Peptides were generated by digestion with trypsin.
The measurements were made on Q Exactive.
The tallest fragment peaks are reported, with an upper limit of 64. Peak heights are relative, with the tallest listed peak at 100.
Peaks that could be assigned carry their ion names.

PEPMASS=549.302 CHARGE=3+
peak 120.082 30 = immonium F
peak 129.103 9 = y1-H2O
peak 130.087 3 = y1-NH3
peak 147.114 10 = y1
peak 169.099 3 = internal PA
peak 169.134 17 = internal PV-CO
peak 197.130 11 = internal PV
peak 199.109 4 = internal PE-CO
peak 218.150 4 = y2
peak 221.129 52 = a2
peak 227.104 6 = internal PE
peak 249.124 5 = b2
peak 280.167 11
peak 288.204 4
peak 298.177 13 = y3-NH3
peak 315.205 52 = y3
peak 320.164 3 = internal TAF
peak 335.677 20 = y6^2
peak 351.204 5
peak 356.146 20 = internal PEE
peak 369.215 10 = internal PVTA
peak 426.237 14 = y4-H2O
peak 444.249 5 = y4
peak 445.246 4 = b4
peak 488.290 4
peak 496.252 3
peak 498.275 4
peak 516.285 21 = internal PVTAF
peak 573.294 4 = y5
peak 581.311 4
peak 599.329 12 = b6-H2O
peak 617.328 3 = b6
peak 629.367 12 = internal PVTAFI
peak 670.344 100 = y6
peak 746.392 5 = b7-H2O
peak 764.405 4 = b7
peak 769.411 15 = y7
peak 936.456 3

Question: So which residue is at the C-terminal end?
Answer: That is lysine (K).

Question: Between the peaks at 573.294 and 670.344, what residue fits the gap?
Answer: The gap equals 97.050 and corresponds to proline (P), which has a residue mass of 97.053.

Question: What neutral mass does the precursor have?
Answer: 1644.884 Da, obtained as 3 × (m/z − 1.00728).

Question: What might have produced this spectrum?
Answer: {"TFPVTAFIVPEEPAK": "confident"}

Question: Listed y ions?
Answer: y1, y2, y3, y4, y5, y6 and y7.

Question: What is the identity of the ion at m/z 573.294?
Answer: Ion y5 is the peak at m/z 573.294: the last 5 residues (EEPAK), charge 1+.

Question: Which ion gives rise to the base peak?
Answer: m/z 670.344, ion y6, the last 6 residues (PEEPAK), charge 1+.

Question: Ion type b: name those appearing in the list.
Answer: b2, b4, b6 and b7.